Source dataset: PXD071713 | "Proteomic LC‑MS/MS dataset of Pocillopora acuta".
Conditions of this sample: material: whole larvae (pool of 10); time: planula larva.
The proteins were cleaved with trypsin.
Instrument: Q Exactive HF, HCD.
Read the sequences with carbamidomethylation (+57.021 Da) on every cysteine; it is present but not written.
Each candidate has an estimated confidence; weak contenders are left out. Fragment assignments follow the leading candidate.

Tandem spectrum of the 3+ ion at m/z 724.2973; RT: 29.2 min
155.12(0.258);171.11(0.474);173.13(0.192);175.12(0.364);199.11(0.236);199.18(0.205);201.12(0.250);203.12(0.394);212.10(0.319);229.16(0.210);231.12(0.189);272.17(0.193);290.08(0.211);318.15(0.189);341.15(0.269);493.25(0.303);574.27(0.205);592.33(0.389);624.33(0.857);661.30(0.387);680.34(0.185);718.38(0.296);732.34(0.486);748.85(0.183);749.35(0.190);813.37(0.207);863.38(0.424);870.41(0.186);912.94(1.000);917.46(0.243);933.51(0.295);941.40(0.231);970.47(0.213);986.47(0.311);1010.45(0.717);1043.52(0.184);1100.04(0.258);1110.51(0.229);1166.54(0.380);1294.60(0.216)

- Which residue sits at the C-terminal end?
  Arginine, symbol R.

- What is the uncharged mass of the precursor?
  2169.870 Da, from (m/z − 1.00728) × 3.

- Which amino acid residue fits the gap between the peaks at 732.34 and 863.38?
  The step is 131.04; methionine (M) has residue mass 131.04 and matches it.

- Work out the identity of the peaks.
  175.12 y1, 290.08 b2, 341.15 int. PNE, 574.27 y4, 661.30 y5, 732.34 y6, 863.38 y7, 941.40 y17^2, 1010.45 y8, 1166.54 y10, 1294.60 y12

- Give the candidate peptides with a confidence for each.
  ECPNESCGAGVFMASHFDR [firm]

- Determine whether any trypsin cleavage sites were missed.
  Count: 0.